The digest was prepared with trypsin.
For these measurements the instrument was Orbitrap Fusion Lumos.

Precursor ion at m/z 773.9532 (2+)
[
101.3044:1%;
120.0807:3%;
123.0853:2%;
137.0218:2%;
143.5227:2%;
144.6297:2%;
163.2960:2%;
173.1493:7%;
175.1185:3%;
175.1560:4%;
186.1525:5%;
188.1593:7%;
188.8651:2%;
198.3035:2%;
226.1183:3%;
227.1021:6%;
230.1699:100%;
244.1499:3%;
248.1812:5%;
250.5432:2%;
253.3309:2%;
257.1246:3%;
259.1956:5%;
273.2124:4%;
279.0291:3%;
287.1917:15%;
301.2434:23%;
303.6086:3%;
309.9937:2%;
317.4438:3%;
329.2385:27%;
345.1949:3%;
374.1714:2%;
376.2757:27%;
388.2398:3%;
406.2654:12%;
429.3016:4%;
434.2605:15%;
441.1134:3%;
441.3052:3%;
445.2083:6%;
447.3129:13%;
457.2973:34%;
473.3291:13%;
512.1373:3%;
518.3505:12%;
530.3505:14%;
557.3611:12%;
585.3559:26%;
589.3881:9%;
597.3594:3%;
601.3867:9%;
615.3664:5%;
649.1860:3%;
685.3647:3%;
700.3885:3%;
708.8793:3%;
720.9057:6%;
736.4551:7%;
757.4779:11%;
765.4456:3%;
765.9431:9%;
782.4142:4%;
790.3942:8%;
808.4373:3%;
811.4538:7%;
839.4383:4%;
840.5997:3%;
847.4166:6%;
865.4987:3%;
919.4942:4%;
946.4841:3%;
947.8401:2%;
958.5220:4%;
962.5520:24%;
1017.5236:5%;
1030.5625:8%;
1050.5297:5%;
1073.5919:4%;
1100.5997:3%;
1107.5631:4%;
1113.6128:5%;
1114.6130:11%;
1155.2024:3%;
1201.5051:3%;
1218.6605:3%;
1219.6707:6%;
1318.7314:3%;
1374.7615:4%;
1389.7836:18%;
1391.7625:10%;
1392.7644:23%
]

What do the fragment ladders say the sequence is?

Converting the precursor at m/z 773.9532 (2+) to neutral mass gives 1545.892 Da.

y ions: C-terminus first, starting mass water plus a proton (19.018):
y1 376.2757: +357.2579 = K(+229.16)
y2 447.3129: +71.0372 = A
y3 518.3505: +71.0376 = A
y4 589.3881: +71.0376 = A
y5 736.4551: +147.0670 = F
y6 865.4987: +129.0436 = E
y7 962.5520: +97.0533 = P
y9 1218.6605: +256.1085 = possibly Q + Q
Between the last y ion and the whole peptide (MH+): 328.24 = V with the terminal +229.16

Starting from a proton (1.007), the b series reads from the N-terminus:
b1 329.2385: +328.2312 = V with the terminal +229.16
b2 457.2973: +128.0588 = Q
b3 585.3559: +128.0586 = Q
b5 811.4538: +226.0979 = a gap that fits E + P (order open)
b6 958.5220: +147.0682 = F
b8 1100.5997: +142.0777 = possibly A + A
Last b ion to whole peptide (MH+, less water): 428.29 = a gap that fits A + K(+229.16) (order open)

The match is the peptide [TMT6plex]-VQQPEFAAAK[TMT6plex]. Its calculated mass is 1545.892 Da.

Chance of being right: 0.99
Identified fragments: 120.08 is imm F | 230.17 is whole tag | 301.24 is a1 | 329.24 is b1 | 374.17 is int(PEF) | 376.28 is y1 | 429.30 is a2 | 445.21 is int(PEFA) | 447.31 is y2 | 457.30 is b2 | 518.35 is y3 | 557.36 is a3 | 585.36 is b3 | 589.39 is y4 | 736.46 is y5 | 765.45 is p-NH3++ | 811.45 is b5 | 865.50 is y6 | 958.52 is b6 | 962.55 is y7 | 1073.59 is y8-NH3 | 1100.60 is b8 | 1218.66 is y9